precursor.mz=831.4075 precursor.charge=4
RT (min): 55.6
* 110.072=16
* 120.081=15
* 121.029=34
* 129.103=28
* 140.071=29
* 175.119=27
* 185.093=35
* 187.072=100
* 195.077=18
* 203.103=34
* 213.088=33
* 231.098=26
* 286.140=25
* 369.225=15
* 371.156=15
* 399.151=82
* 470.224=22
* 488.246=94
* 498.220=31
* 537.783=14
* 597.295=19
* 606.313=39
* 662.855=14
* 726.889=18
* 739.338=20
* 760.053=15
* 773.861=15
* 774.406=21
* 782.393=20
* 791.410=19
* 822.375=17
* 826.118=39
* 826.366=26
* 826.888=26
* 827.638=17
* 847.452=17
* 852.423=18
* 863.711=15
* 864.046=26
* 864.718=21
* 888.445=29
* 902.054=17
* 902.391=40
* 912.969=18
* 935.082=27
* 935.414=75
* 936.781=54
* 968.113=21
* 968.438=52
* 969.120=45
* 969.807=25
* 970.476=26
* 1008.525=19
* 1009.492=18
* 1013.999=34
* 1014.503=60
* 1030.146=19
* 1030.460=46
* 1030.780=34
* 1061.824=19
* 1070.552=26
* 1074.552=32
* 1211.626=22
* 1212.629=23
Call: RETGEVVDC[Carbamidomethyl]HLSDMLQQLHSVNASKPSER
Confidence: highly likely
Modifications: carbamidomethylation on C9; From protein: Serine/threonine-protein kinase PLK1 (PLK1, P53350); Residues: 364-392; Organism: Homo sapiens; Measured neutral mass: 3321.601 Da
Ion assignments:
* 110.072=16 [imm H]
* 120.081=15 [?]
* 121.029=34 [?]
* 129.103=28 [?]
* 140.071=29 [?]
* 175.119=27 [y1]
* 185.093=35 [?]
* 187.072=100 [?]
* 195.077=18 [?]
* 203.103=34 [?]
* 213.088=33 [?]
* 231.098=26 [?]
* 286.140=25 [internal GEV]
* 369.225=15 [?]
* 371.156=15 [?]
* 399.151=82 [?]
* 470.224=22 [?]
* 488.246=94 [y4]
* 498.220=31 [?]
* 537.783=14 [y10++]
* 597.295=19 [y11-H2O++]
* 606.313=39 [y11++]
* 662.855=14 [y12++]
* 726.889=18 [y13++]
* 739.338=20 [?]
* 760.053=15 [?]
* 773.861=15 [?]
* 774.406=21 [y7]
* 782.393=20 [y14-NH3++]
* 791.410=19 [?]
* 822.375=17 [?]
* 826.118=39 [?]
* 826.366=26 [?]
* 826.888=26 [parent-H2O++++]
* 827.638=17 [?]
* 847.452=17 [y15++]
* 852.423=18 [?]
* 863.711=15 [?]
* 864.046=26 [?]
* 864.718=21 [?]
* 888.445=29 [y8]
* 902.054=17 [?]
* 902.391=40 [?]
* 912.969=18 [y16++]
* 935.082=27 [?]
* 935.414=75 [?]
* 936.781=54 [?]
* 968.113=21 [?]
* 968.438=52 [?]
* 969.120=45 [?]
* 969.807=25 [?]
* 970.476=26 [y17++]
* 1008.525=19 [?]
* 1009.492=18 [?]
* 1013.999=34 [y18++]
* 1014.503=60 [y18++ isotope]
* 1030.146=19 [?]
* 1030.460=46 [?]
* 1030.780=34 [?]
* 1061.824=19 [?]
* 1070.552=26 [y19++]
* 1074.552=32 [y10]
* 1211.626=22 [y11]
* 1212.629=23 [y11 isotope]

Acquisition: Sample species: Homo sapiens. The method of fragmentation was HCD.